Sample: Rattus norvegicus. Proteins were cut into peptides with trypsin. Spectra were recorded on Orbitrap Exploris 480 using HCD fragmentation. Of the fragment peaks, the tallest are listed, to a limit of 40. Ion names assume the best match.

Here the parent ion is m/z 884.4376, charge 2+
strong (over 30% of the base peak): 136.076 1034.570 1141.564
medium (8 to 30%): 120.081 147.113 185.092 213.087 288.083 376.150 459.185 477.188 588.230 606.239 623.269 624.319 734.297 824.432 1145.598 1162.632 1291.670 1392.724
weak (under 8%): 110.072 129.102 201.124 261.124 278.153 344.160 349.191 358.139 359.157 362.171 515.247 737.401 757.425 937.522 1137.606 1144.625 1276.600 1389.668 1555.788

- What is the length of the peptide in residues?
  A total of 15 residues.

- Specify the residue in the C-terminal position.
  Lysine (K).

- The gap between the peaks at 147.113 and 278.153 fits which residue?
  The peaks are 131.040 apart, matching methionine (M) with residue mass 131.040.

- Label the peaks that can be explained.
  immonium F at 120.08 | y1-H2O at 129.10 | immonium Y at 136.08 | y1 at 147.11 | a2 at 185.09 | int. IS at 201.12 | b2 at 213.09 | y2-NH3 at 261.12 | y2 at 278.15 | int. PYT-H2O at 344.16 | y3 at 349.19 | b3-H2O at 358.14 | int. TEQ at 359.16 | int. PYT at 362.17 | b3 at 376.15 | b4-H2O at 459.19 | b5-H2O at 588.23 | b5 at 606.24 | y5 at 624.32 | b6 at 734.30 | y6 at 737.40 | y7 at 824.43 | y8 at 937.52 | y9 at 1034.57 | y10-H2O at 1144.63 | y10-NH3 at 1145.60 | y10 at 1162.63 | y11 at 1291.67 | y12 at 1392.72 | y13 at 1555.79

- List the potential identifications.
  DPYTEQPISLFQAMK (high, 99%)

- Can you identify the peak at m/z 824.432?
  The peak at m/z 824.432 is y7: the last 7 residues (SLFQAMK), charge 1+.

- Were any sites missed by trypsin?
  No.

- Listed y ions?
  y1, y2, y3, y5, y6, y7, y8, y9, y10, y11, y12 and y13.

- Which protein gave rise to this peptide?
  Plectin (Plec, P30427), residues 3913 to 3927.